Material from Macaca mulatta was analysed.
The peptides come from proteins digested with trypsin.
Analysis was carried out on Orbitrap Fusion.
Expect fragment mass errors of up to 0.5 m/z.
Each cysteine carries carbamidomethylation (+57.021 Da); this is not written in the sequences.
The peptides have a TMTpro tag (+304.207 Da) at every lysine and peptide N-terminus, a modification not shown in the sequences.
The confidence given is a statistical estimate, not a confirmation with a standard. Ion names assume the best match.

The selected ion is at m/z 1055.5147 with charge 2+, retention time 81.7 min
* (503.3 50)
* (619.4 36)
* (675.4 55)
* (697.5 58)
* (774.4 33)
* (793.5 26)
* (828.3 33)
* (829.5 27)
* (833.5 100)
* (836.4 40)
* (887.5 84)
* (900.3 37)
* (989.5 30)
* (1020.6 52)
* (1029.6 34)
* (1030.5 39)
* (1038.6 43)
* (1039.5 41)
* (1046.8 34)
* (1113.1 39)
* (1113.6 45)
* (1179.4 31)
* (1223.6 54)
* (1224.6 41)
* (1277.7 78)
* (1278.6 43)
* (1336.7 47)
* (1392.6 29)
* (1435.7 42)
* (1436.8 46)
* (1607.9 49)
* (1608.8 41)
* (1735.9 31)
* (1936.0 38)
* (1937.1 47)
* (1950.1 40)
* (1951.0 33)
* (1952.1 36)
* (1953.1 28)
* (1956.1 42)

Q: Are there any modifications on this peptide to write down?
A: Negative.

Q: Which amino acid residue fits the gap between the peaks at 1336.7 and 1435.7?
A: Measured gap 99.0 versus residue mass 99.1: a match to valine (V).

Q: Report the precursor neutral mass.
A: First m/z − 1.00728, then × 2: 2109.015 Da.

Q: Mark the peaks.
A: 503.3 is y4, 675.4 is y6 +GD, 774.4 is y7 +V, 887.5 is y8 +L, 1277.7 is y11 +CMV, 1392.6 is y12 +D, 619.4 is b3 +ANE, 833.5 is b5 +VD, 1223.6 is b8 +CMV, 1336.7 is b9 +L, 1435.7 is b10 +V, 1607.9 is b12 +GD, 1936.0 is b15 +VND, 1046.8 is precursor-H2O^2, 1224.6 is b8 13C, 1278.6 is y11 13C, 1436.8 is b10 13C, 1608.8 is b12 13C, 1937.1 is b15 13C

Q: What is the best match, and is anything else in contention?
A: ANEVDCMVLVGDVNDR
Conf.: almost certain, 99%
Other candidates: none close

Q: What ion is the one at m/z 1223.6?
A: The peak at m/z 1223.6 comes from b8, that is, the first 8 residues (ANEVDCMV), charge 1+.

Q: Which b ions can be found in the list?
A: b3, b5, b8, b9, b10, b12 and b15.

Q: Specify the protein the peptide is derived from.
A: ribose-phosphate diphosphokinase (PRPS1L1, A0A5F8A181), residues 199 to 214.

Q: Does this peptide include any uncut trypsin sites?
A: None.